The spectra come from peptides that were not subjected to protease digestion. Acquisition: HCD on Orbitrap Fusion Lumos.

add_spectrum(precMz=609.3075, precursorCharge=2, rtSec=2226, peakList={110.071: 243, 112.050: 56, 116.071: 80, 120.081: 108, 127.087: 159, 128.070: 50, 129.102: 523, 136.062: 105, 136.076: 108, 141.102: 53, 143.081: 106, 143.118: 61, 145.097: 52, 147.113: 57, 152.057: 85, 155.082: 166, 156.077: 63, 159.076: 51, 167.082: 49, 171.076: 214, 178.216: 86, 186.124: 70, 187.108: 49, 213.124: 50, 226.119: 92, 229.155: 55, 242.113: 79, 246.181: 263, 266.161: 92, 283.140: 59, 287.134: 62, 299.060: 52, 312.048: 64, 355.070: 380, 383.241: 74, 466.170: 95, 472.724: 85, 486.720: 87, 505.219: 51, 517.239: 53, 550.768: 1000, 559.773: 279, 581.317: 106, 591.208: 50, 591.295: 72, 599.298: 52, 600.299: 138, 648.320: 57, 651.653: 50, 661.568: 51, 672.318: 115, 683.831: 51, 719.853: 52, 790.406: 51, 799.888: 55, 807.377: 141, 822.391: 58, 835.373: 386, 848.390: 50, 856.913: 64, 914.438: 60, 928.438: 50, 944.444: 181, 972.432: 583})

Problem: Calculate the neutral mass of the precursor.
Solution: That works out to 1216.600 Da: (m/z − 1.00728) × 2.

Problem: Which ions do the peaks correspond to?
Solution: 246.181 is y2 +KV | 383.241 is y3 +H | 835.373 is b6 | 972.432 is b7 +H | 486.720 is b7²⁺ | 550.768 is b8²⁺ +K | 229.155 is y2-NH3 | 807.377 is a6 | 944.444 is a7 | 600.299 is precursor-H2O²⁺ | 110.071 is Imm-H | 120.081 is Imm-F | 136.076 is Imm-Y

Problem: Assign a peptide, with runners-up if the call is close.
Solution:
  [-17.0265]-QREQFYHKV	high, 95%